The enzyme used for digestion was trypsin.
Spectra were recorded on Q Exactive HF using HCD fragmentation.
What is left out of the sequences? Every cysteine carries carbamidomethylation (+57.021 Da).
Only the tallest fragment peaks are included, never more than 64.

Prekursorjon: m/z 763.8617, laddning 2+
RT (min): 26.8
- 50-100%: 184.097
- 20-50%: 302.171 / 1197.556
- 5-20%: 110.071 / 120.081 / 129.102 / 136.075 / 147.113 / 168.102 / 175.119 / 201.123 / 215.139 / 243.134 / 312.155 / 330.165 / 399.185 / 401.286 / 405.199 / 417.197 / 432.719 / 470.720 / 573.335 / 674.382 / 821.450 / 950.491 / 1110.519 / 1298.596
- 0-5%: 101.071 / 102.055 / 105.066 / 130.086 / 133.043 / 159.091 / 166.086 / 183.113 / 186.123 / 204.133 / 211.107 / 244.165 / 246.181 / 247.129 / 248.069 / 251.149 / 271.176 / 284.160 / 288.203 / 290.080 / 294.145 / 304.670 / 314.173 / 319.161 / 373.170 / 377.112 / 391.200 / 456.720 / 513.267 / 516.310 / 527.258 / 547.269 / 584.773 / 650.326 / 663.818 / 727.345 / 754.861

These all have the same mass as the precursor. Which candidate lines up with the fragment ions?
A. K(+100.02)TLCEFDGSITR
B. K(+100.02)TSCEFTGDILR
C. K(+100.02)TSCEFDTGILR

(B)
Totals of matched b and y ions: 4 for A, 13 for B and 11 for C.

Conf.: 99%
What each peak is: 175.119 (y1 +R), 288.203 (y2 +L), 401.286 (y3 +I), 516.310 (y4 +D), 573.335 (y5 +G), 674.382 (y6 +T), 821.450 (y7 +F), 950.491 (y8 +E), 1110.519 (y9 +C), 1197.556 (y10 +S), 1298.596 (y11 +T), 330.165 (b2 +K(+100.02)T), 417.197 (b3 +S), 271.176 (y2-NH3), 312.155 (b2-H2O), 399.185 (b3-H2O), 201.123 (a1), 302.171 (a2), 754.861 (precursor-H2O++), 248.069 (int SC), 290.080 (int CE), 377.112 (int SCE), 102.055 (E immonium), 120.081 (F immonium), 133.043 (C(cam) immonium)